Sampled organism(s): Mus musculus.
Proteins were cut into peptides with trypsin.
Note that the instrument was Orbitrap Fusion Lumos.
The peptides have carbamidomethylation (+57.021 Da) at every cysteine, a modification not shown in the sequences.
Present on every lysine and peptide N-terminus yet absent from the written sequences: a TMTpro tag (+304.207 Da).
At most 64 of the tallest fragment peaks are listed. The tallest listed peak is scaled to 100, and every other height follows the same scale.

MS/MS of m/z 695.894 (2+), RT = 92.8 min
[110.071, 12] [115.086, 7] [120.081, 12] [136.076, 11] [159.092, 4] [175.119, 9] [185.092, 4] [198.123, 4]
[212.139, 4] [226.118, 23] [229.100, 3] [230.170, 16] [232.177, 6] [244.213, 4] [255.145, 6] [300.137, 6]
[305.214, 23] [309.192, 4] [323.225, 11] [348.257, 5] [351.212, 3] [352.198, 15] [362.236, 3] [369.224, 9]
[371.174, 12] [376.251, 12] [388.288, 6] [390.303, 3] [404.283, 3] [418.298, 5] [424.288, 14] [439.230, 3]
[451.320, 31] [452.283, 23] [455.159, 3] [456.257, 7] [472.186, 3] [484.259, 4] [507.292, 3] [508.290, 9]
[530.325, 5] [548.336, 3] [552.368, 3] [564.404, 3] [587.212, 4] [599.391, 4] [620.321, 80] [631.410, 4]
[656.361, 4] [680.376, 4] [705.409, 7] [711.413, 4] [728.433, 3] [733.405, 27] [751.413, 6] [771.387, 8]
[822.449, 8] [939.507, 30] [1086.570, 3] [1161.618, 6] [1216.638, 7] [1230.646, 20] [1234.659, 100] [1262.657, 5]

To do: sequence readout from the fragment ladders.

The 2+ precursor ion, m/z 695.894, has neutral mass 1389.773 Da.

y series (read from the C-terminus; start 19.018, water plus a proton):
y1 175.119: +156.101 = R
y3 369.224: +194.105 = a gap consistent with P + P
y4 456.257: +87.033 = S
y 711.413: +255.156 = a gap, perhaps R + V
y 939.507: +228.094 = a gap, perhaps D + L/I, or E + V, or M + P, or N + N
Mass difference, last y ion to MH+: 451.27 = F with the terminal +304.21

b ladder, read from the N-terminal end, beginning with a proton (1.007):
b1 452.283: +451.276 = F with the terminal +304.21
b3 680.376: +228.093 = a gap, perhaps D + L/I, or E + V, or M + P, or N + N
b4 751.413: +71.037 = A
b5 822.449: +71.036 = A

Across the two ladders, b 822.449 to the complement of y 456.257: 113.08 = L/I

What the steps support is F[gap 228.093]AALS[gap 194.105]R; they leave the rest open. Mass does not tell L from I, so L stands for either.

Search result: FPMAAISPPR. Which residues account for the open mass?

228.093 = PM (calculated 228.093)
194.105 = PP (calculated 194.106)
The peptide's calculated mass is 1389.776 Da.

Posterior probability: 0.99
Peak assignments:
175.12  y1 +R
369.22  y3 +PP
456.26  y4 +S
711.41  y7 +AAI
939.51  y9 +PM
452.28  b1 +F
680.38  b3 +PM
751.41  b4 +A
822.45  b5 +A
255.15  y2-NH3
351.21  y3-H2O
352.20  y3-NH3
439.23  y4-NH3
733.41  b4-H2O
424.29  a1
300.14  internal-PMA
371.17  internal-PMAA
484.26  internal-PMAAI
120.08  imm. F
305.21  whole tag